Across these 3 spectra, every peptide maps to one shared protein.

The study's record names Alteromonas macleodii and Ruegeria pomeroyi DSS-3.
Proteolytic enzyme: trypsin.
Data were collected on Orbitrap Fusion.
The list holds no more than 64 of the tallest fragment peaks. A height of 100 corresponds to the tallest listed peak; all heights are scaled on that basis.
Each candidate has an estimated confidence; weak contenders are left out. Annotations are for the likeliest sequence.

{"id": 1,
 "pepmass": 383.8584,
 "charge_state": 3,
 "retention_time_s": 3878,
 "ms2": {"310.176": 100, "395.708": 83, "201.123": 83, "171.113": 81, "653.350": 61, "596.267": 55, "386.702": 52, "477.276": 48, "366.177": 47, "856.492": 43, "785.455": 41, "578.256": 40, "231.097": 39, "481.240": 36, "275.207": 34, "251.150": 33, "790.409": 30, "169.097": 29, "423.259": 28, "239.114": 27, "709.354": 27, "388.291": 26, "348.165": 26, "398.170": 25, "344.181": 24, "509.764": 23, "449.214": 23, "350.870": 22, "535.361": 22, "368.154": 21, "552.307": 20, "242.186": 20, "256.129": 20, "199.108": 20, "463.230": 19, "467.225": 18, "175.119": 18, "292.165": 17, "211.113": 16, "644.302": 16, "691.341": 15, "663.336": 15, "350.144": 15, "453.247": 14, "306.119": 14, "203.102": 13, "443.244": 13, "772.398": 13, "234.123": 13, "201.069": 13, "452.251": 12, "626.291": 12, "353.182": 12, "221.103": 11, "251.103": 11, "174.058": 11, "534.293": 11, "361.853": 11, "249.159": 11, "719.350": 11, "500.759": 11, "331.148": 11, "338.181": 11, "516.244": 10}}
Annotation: 310.18 y2 +YK, 423.26 y3 +I, 552.31 y4 +E, 653.35 y5 +T, 790.41 y6 +H, 395.71 y6++, 452.25 y7++ +L, 509.76 y8++ +D, 292.17 y2-H2O, 534.29 y4-H2O, 772.40 y6-H2O, 386.70 y6-H2O++, 443.24 y7-H2O++, 500.76 y8-H2O++, 344.18 int(TEI), 350.14 int(HTE-H2O), 366.18 int(DLH), 368.15 int(HTE), 467.23 int(DLHT), 481.24 int(LHTE)
Best match: MDLHTEIYK - 0.99
Probable co-eluting peptide: TPPASYFLKK [z=3] - 199.11 b2, 275.21 y2, 388.29 y3, 535.36 y4, 785.46 y6, 856.49 y7

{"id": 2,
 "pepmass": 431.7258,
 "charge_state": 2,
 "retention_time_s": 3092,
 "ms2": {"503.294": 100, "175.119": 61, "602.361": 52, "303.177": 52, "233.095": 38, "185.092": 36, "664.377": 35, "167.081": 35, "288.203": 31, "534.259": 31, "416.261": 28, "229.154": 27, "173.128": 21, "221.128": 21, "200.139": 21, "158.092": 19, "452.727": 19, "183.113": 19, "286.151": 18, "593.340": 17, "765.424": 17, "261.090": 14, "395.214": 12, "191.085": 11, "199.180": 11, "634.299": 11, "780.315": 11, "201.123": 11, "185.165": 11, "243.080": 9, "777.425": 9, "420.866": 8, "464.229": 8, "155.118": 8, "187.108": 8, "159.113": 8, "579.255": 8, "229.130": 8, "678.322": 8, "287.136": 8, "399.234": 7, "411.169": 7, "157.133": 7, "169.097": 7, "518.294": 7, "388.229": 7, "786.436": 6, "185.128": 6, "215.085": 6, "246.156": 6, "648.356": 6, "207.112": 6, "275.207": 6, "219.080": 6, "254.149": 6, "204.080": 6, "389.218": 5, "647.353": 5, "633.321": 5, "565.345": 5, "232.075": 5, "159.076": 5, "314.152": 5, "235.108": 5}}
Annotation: 175.12 y1 +R, 246.16 y2 +A, 303.18 y3 +G, 416.26 y4 +I, 503.29 y5 +S, 602.36 y6 +V, 261.09 b2 +EM, 158.09 y1-NH3, 229.13 y2-NH3, 286.15 y3-NH3, 399.23 y4-NH3, 243.08 b2-H2O, 233.10 a2, 159.11 int(VS-CO), 169.10 int(VS-H2O), 173.13 int(SI-CO), 183.11 int(SI-H2O), 187.11 int(VS), 201.12 int(SI)
Best match: EMVSIGAR - 0.99

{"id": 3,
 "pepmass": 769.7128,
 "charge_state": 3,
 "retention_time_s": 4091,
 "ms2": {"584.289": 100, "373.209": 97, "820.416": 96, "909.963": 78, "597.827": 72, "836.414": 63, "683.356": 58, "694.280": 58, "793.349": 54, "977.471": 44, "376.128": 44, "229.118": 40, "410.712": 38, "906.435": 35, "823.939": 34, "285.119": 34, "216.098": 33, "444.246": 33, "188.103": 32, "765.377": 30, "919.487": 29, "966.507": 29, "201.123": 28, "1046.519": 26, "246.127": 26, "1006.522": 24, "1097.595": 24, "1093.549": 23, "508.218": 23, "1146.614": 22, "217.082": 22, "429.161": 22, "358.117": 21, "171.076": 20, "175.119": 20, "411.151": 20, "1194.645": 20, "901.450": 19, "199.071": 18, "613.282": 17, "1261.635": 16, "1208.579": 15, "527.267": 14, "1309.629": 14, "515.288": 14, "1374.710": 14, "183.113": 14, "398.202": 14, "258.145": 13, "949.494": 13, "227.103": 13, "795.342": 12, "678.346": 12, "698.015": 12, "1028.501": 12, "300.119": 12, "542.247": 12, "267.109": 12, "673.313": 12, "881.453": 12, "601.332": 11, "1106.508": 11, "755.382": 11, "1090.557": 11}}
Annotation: 175.12 y1 +R, 527.27 y4 +HNT, 584.29 y5 +G, 683.36 y6 +V, 820.42 y7 +H, 410.71 y7++, 919.49 y8 +V, 1146.61 y10 +NL, 1261.64 y11 +D, 823.94 y15++, 881.45 y16++ +D, 909.96 y17++ +G, 966.51 y18++ +I, 1046.52 y19++ +C(+57.02), 698.02 y19+++, 216.10 b2 +NT, 376.13 b3 +C(+57.02), 901.45 y17-NH3++, 199.07 b2-NH3, 358.12 b3-H2O, 188.10 a2, 201.12 int(LD-CO), 229.12 int(LD), 444.25 int(SKLD)
Best match: NTC(+57.02)IGDGSKLDNLVHVGHNTR - 0.99

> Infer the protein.
UDP-3-O-acylglucosamine N-acyltransferase (lpxD, Q5LS40, Ruegeria pomeroyi).

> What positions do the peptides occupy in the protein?
EMVSIGAR (157-164), NTCIGDGSKLDNLVHVGHNTR (242-262), MDLHTEIYK (329-337).

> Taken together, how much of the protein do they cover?
Of the 363 residues in the protein, the peptides cover 38, or 10%.